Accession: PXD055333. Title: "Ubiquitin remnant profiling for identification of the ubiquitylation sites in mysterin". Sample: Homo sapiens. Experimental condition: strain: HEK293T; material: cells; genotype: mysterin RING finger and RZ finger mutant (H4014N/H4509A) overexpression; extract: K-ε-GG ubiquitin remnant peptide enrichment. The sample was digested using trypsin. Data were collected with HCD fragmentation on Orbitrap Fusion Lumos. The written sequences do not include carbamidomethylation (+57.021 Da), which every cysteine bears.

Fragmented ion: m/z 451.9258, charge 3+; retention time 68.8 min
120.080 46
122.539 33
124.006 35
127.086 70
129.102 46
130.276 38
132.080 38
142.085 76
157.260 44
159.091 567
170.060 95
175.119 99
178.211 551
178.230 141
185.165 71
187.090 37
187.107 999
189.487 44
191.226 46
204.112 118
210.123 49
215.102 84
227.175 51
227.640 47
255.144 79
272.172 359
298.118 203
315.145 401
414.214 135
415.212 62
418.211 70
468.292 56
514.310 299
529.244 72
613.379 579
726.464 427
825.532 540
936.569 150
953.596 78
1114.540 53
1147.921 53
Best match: DVWQVIVK[GG]PR (very strong)
Calculated monoisotopic mass: 1352.7565 Da
Precursor error: -0.7 ppm
Intensity explained: 69%
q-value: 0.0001
Protein: Insulin receptor substrate 4 (IRS4, O14654)
Taxon: Homo sapiens
Measured neutral mass: 1352.756 Da
Order not fixed by the main ion series: D1-V2
Assignments:
immonium W 159.091
y1 175.119
a2 187.107
b2 215.102
y2-NH3 255.144
y2 272.172
internal WQ 315.145
internal VWQ 414.214
y3 514.310
b4 529.244
y4 613.379
y5 726.464
y6 825.532
y7-NH3 936.569
y7 953.596